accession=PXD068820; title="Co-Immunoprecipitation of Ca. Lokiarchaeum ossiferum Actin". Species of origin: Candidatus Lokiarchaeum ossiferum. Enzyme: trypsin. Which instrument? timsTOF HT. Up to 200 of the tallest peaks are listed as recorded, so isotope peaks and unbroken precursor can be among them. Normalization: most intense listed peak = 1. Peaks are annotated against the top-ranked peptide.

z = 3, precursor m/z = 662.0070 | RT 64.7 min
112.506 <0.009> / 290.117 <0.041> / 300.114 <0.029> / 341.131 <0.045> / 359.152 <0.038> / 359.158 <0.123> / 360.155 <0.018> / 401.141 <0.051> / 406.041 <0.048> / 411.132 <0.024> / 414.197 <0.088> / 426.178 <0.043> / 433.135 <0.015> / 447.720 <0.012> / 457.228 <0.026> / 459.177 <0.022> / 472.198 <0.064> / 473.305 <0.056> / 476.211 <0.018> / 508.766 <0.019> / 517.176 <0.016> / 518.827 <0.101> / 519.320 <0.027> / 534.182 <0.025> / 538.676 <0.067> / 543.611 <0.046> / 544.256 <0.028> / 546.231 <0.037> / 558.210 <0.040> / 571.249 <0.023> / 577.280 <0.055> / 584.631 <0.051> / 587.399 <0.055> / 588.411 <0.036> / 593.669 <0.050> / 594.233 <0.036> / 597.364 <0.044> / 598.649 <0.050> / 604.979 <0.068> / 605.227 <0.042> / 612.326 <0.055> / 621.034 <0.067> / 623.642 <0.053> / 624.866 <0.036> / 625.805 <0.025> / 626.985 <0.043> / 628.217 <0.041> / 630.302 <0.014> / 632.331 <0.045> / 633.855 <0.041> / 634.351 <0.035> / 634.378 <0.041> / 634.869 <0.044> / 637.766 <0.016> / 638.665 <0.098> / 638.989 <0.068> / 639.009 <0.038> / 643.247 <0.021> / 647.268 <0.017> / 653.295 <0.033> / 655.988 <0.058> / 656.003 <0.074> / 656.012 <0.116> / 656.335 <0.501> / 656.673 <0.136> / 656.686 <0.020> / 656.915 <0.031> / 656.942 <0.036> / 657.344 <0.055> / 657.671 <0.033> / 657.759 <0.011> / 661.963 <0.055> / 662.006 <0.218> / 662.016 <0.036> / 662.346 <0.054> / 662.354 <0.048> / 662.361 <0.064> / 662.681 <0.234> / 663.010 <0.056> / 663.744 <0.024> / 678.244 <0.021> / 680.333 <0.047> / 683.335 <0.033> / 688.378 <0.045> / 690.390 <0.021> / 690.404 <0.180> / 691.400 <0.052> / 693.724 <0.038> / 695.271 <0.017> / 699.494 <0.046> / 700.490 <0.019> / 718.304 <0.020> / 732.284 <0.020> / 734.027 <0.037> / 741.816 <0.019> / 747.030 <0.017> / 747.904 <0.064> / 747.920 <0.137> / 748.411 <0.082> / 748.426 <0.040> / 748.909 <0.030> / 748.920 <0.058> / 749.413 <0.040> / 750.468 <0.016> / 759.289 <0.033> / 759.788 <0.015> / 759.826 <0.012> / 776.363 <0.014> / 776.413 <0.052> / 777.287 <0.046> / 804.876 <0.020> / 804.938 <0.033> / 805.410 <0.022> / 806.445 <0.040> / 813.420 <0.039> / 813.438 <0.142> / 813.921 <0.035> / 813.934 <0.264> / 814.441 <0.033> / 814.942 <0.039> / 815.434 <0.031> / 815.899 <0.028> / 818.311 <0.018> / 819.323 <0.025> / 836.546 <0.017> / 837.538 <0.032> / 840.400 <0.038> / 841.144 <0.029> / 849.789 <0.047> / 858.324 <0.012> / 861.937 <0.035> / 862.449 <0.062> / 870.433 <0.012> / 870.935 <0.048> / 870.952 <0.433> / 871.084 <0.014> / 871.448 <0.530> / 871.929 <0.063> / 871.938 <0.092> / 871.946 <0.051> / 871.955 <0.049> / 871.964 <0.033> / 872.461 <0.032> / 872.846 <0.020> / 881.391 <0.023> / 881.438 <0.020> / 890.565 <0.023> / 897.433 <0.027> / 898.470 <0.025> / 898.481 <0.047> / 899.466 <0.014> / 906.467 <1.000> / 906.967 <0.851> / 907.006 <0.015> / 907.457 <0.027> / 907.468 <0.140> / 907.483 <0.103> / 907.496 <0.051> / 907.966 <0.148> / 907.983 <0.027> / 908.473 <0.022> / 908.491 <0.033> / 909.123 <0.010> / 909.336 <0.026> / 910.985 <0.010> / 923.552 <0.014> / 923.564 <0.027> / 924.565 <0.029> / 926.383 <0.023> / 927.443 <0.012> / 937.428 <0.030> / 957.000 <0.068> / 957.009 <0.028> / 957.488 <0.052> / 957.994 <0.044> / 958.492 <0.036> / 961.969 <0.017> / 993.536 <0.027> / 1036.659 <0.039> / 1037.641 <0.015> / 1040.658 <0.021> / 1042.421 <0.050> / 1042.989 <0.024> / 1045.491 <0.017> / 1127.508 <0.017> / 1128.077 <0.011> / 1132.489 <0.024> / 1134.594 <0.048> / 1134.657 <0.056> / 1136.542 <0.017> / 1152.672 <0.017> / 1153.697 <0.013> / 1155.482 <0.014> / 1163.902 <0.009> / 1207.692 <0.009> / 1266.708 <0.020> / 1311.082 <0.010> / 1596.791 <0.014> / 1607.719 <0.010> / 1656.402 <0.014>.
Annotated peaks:
y16 2+ 906.467
y16 2+ 13C 906.967
y15 2+ 13C 871.448
parent-NH3 3+ 656.335
y15 2+ 870.952
y14 2+ 13C 813.934
parent 3+ 662.006
y12 2+ 690.404
y16 2+ 13C3 907.966
y14 2+ 813.438
y16 2+ 13C2 907.468
y13 2+ 747.920
parent-NH3 3+ 13C 656.673
b4 359.158
y9 2+ 518.827
parent-H2O 3+ 656.003
y17 2+ 957.000
b5-H2O 472.198
y15-NH3 2+ 862.449
y10-NH3 1134.657
y4 473.305
parent 3+ 13C 662.346
y15 2+ 13C2 871.946
b6 605.227
y11 2+ 633.855
y13 2+ 13C 748.426
y9 1036.659
y14 2+ 13C3 814.942
y11-H2O 2+ 624.866
y15-H2O 2+ 861.937
y11 2+ 13C 634.351
y14-NH3 2+ 804.938
y14 2+ 13C2 814.441
y8 13C 924.565
y8 923.564
int(DLDD) 459.177
b15-NH3 2+ 804.876
y11 1266.708
b7 718.304
y7 836.546
b15-H2O 1607.719
Match: ATADMDLDDISHIINLVK
Reliability: very high
Modified residues: none; Monoisotopic mass: 1982.9983 Da; Error: +0.4 ppm; Share of listed intensity explained: 51%; Residues whose order the peaks leave open: H12-I14, N15-K18